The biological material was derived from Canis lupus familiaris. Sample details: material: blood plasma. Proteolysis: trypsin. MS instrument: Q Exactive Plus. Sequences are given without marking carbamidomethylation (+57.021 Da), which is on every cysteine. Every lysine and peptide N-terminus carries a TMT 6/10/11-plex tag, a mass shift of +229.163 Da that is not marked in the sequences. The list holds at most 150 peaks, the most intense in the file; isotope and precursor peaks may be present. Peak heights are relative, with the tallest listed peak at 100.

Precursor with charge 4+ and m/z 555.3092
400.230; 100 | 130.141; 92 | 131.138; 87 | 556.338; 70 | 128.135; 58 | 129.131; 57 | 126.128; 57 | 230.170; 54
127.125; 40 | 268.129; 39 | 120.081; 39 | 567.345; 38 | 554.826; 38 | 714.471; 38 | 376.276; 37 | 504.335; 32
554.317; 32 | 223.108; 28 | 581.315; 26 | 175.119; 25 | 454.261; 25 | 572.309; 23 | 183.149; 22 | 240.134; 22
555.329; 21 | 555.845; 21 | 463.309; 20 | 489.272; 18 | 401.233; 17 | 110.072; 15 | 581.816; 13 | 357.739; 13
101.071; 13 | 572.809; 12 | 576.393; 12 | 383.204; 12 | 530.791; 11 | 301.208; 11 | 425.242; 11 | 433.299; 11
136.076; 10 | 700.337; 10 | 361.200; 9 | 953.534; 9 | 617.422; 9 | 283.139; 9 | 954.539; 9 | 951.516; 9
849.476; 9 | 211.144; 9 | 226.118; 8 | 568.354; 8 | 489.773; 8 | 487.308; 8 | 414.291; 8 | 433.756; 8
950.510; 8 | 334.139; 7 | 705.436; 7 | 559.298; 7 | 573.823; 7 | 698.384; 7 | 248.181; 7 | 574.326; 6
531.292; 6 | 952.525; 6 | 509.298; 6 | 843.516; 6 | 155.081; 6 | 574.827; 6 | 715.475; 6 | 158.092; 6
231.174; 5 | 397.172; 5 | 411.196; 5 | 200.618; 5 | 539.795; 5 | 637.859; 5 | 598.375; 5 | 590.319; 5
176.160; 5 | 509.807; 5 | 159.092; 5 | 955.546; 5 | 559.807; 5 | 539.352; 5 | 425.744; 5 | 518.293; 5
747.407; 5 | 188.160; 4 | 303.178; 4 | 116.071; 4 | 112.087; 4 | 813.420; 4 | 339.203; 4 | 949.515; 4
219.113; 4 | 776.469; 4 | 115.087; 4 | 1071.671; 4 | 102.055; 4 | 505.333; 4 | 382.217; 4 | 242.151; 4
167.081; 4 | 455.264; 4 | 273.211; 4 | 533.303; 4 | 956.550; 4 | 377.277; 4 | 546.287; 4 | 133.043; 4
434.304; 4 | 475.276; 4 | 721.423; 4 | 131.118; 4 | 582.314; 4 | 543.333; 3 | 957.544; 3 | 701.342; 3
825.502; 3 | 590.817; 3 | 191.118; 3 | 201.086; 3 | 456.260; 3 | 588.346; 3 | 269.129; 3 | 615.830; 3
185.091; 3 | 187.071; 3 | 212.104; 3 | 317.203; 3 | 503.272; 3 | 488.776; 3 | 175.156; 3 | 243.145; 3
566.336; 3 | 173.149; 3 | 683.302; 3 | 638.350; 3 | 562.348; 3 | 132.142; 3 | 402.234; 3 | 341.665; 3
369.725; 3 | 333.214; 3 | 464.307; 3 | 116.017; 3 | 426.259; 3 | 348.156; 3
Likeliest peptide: SHLPGQQTTLIIQGDPGAR (0.99)
Modifications: only the fixed ones
Molecular formula: C93[13C]4H161N28[15N]O30
Matched intensity: 50%
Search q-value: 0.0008
Species: Canis lupus
Measured neutral mass: 2217.208 Da
Order not shown by the fragments: P4-G5, Q13-D15, G17-A18
Fragment matches:
imm. Q	101.071
imm. H	110.072
imm. R-NH3	112.087
tag reporter	126.128
tag reporter	127.125
tag reporter	128.135
tag reporter	129.131
tag reporter	130.141
tag reporter	131.138
tag reporter iso1	132.142
y1-NH3+	158.092
y1+	175.119
y4++	200.618
int(PGA)	226.118
tag ion	230.170
tag ion iso1	231.174
int(PGQ)	283.139
y3+	303.178
b1+	317.203
y7-H2O++	341.665
y4-H2O+	382.217
y4-NH3+	383.204
y4+	400.230
y4+ iso1	401.233
y4+ iso2	402.234
int(PGQQ)	411.196
b6++	425.242
b6++ iso1	425.744
b2+	454.261
b2+ iso1	455.264
b7++	489.272
b7++ iso1	489.773
b8-H2O++	530.791
b8-H2O++ iso1	531.292
a3+	539.352
b8++	539.795
b3+	567.345
b9-H2O++	581.315
b9-H2O++ iso1	581.816
b9-H2O++ iso2	582.314
b9++	590.319
b9++ iso1	590.817
b10-H2O++	637.859
b10-NH3++	638.350
y7+	700.337
y7+ iso1	701.342
b5+	721.423
y8+	813.420
b6+	849.476
b16-H2O++	949.515
y18++	951.516